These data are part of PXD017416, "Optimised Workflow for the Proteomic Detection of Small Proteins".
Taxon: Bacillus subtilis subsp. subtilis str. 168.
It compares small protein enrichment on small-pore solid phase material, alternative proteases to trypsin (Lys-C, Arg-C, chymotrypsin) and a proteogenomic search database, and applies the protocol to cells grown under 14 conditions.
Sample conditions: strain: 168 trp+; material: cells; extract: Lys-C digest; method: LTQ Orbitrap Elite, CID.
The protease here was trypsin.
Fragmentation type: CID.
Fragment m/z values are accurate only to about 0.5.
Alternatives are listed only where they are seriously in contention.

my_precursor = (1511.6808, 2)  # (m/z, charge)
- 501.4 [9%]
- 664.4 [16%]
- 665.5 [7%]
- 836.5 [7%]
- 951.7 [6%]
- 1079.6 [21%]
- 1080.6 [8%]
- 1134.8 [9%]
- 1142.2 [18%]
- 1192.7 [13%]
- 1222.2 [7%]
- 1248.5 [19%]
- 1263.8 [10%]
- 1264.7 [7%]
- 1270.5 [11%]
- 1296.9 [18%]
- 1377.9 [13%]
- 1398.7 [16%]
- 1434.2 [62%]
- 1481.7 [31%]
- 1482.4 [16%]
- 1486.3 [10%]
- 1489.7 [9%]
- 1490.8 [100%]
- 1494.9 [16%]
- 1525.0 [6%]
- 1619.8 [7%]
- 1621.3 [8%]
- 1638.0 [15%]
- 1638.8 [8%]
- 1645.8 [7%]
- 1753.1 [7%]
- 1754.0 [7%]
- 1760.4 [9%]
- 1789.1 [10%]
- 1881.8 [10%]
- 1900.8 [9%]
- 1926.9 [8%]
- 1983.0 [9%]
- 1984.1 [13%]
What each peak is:
mz,ion
501.4,y4
664.4,y5 +Y
836.5,y7 +GD
1079.6,y9 +EN
1192.7,y10 +I
1263.8,y11 +A
1377.9,y12 +N
1525.0,y13 +F
1638.0,y14 +L
1753.1,y15 +D
1881.8,y16 +E
1983.0,y17 +T
1142.2,y19++ +YH
1248.5,y21++ +PD
1270.5,b11
1645.8,b14 +DLF
1619.8,y14-H2O
1481.7,b13-NH3
1926.9,b17-NH3
665.5,y5 13C
1080.6,y9 13C
1264.7,y11 13C
1638.8,y14 13C
1754.0,y15 13C
1984.1,y17 13C
Candidates, best first:
1. (carb)-IAGENPDYHTEDLFNAIENGDYPAWK (0.80)
2. anything else (0.20)